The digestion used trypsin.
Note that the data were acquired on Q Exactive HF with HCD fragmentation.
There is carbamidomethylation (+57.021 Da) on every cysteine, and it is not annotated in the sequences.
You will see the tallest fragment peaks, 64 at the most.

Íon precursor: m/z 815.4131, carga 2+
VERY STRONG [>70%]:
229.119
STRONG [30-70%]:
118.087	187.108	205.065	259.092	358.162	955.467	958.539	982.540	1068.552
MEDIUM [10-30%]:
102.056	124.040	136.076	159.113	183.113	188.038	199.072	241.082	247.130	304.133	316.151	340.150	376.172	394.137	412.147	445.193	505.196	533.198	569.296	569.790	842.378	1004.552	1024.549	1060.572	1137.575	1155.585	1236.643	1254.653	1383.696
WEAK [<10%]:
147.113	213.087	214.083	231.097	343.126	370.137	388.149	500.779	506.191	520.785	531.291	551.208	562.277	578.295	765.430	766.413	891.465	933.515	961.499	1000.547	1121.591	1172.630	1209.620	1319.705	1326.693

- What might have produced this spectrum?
  #1 GM[Oxidation]VNTVSHLISVEEV - 0.99

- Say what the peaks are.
  118.09: y1, 247.13: y2, 376.17: y3, 562.28: y5, 1326.69: y12, 205.07: b2, 304.13: b3, 842.38: b8, 955.47: b9, 1068.55: b10, 1155.59: b11, 578.30: b11^2, 1254.65: b12, 1383.70: b13, 229.12: y2-H2O, 358.16: y3-H2O, 891.47: b9-CH4SO, 1004.55: b10-CH4SO, 1137.58: b11-H2O, 569.30: b11-H2O^2, 1236.64: b12-H2O, 1319.71: b13-CH4SO, 159.11: internal VS-CO, 187.11: internal VS, 231.10: internal EE-CO, 241.08: internal EE-H2O, 259.09: internal EE, 316.15: internal SVE, 445.19: internal SVEE, 102.06: imm(E)

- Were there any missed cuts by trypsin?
  Zero missed sites.

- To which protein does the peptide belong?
  Large ribosomal subunit protein uL30 (rpmD, A0ABT6T9A9, Cohnella hashimotonis), residues 45 to 59.

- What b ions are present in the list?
  b2, b3, b8, b9, b10, b11, b12 and b13.